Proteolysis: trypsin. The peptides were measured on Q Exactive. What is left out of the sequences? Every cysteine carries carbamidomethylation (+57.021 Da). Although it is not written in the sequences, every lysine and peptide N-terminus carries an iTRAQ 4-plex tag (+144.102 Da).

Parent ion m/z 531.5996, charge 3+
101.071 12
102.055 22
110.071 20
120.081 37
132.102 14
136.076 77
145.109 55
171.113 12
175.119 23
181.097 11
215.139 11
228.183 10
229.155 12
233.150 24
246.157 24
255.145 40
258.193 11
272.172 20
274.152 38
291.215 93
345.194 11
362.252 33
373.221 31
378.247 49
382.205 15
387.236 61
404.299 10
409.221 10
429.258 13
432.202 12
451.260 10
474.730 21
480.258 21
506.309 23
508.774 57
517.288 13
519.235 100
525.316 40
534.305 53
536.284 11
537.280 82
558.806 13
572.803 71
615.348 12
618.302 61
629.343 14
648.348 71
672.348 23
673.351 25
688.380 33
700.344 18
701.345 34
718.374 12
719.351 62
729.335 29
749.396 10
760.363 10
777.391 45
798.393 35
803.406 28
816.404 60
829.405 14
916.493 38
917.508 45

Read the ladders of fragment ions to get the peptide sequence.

Precursor neutral mass is 1591.777 Da (m/z 531.5996, charge state 3+).

y-ion ladder, read starting at the C-terminus, from H2O plus a proton (19.018):
y1 175.119: +156.101 = R
y2 272.172: +97.053 = P
y3 432.202: +160.030 = C(+57.02)
y4 519.235: +87.033 = S
y5 618.302: +99.067 = V
y6 719.351: +101.049 = T
y7 816.404: +97.053 = P
What remains between the final y ion and the whole peptide (MH+)? 776.38 = unidentified residues

b series, reading in from the N-terminus, initial value a proton (1.007):
b1 274.152: +273.145 = E with the terminal +144.10
b2 387.236: +113.084 = L/I
b3 534.305: +147.069 = F
b4 648.348: +114.043 = N
b5 777.391: +129.043 = E

The peptide comes out as ELFNEPTVSCPR, calculated mass 1591.779 Da. These steps cannot tell L from I.

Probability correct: 99%
Marked peaks: 102.055 = imm. E, 120.081 = imm. F, 145.109 = intact tag, 175.119 = y1, 246.157 = a1, 255.145 = y2-NH3, 272.172 = y2, 274.152 = b1, 387.236 = b2, 432.202 = y3, 506.309 = a3, 519.235 = y4, 534.305 = b3, 618.302 = y5, 648.348 = b4, 701.345 = y6-H2O, 719.351 = y6, 749.396 = a5, 760.363 = b5-NH3, 777.391 = b5, 798.393 = y7-H2O, 816.404 = y7